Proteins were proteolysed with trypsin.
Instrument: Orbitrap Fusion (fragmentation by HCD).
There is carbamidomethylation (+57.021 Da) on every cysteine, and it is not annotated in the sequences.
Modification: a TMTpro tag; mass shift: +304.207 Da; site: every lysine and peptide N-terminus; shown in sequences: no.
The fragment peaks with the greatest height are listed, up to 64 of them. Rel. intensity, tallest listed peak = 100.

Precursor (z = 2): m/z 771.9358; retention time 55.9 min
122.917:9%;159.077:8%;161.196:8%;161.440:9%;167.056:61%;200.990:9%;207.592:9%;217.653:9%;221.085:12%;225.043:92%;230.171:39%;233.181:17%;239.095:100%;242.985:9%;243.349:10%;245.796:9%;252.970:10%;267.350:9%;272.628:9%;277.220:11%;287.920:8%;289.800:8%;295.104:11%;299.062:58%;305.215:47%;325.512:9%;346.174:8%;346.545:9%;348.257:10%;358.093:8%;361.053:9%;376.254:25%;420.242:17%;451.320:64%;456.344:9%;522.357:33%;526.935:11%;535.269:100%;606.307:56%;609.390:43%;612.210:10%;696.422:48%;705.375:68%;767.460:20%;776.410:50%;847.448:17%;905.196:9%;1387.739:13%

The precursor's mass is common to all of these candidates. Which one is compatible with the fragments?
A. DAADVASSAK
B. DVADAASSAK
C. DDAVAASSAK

Select C (DDAVAASSAK).

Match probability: 0.99
Assignments:
| m/z | ion |
|---|---|
| 451.320 | y1 |
| 522.357 | y2 |
| 609.390 | y3 |
| 696.422 | y4 |
| 767.460 | y5 |
| 420.242 | b1 |
| 535.269 | b2 |
| 606.307 | b3 |
| 705.375 | b4 |
| 776.410 | b5 |
| 847.448 | b6 |
| 159.077 | AS internal |
| 305.215 | tag ion |